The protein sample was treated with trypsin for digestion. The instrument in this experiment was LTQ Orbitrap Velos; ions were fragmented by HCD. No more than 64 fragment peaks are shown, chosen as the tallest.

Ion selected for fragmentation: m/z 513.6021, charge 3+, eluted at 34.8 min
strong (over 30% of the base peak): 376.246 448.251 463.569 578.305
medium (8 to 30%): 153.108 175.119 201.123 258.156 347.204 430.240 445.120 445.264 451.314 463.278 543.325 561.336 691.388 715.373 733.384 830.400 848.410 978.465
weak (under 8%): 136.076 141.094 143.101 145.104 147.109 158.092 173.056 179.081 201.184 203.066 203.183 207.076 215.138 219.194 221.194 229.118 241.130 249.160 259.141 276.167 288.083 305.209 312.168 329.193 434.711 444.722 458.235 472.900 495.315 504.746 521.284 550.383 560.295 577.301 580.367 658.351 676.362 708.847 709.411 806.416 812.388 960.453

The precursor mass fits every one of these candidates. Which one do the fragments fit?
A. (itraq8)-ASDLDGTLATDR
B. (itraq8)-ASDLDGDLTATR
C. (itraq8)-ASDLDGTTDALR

B, i.e. (itraq8)-ASDLDGDLTATR. How many b and y ions does each candidate match? 9 for A, 14 for B and 9 for C.

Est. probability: 99%
Assigned peaks: y1 at 175.12; y2 at 276.17; y3 at 347.20; y4 at 448.25; y5 at 561.34; y6 at 676.36; y7 at 733.38; y8 at 848.41; b1 at 376.25; b2 at 463.28; b3 at 578.31; b4 at 691.39; b5 at 806.42; b7 at 978.47; y1-NH3 at 158.09; y2-H2O at 258.16; y2-NH3 at 259.14; y3-H2O at 329.19; y4-H2O at 430.24; y5-H2O at 543.33; y6-H2O at 658.35; y7-H2O at 715.37; y8-H2O at 830.40; b3-H2O at 560.30; b7-H2O at 960.45; DG internal at 173.06; DL-CO internal at 201.12; SD internal at 203.07; LT internal at 215.14; DL internal at 229.12; DGD internal at 288.08; whole tag at 305.21